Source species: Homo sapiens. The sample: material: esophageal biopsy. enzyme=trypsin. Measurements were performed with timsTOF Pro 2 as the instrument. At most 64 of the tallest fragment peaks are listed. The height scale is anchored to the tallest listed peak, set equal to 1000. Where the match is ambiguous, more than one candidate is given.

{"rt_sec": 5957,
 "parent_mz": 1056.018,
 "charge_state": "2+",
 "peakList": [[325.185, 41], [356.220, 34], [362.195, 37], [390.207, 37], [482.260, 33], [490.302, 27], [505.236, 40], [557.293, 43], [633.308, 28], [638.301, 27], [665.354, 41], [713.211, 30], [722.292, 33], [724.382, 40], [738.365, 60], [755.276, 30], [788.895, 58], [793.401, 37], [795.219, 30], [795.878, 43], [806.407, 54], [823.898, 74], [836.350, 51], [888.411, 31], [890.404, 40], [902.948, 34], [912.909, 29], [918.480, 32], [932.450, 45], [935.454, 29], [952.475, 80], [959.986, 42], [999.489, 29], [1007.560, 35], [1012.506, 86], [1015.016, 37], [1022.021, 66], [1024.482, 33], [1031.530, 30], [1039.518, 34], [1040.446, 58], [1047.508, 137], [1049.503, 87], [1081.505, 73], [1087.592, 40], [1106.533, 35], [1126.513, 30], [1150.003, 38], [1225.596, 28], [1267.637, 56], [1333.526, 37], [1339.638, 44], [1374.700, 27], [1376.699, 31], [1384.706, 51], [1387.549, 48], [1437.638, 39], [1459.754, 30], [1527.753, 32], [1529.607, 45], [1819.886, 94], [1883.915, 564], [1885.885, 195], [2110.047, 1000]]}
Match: NLPIM(+15.99)STASVEIDDALYSR
Match confidence: 0.90
Other candidates: -
Chemical formula: C90H147N23O33S
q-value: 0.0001
From protein: Ubiquitin-like modifier-activating enzyme 6 (UBA6, A0AVT1)
Protein's organism: Homo sapiens
Neutral mass: 2110.021 Da
Fragment ions: {"325.185": "b3", "935.454": "y8-NH3", "952.475": "y8", "1012.506": "b10-H2O", "1047.508": "precursor-NH3++", "1081.505": "y9", "1267.637": "y11", "1883.915": "y17"}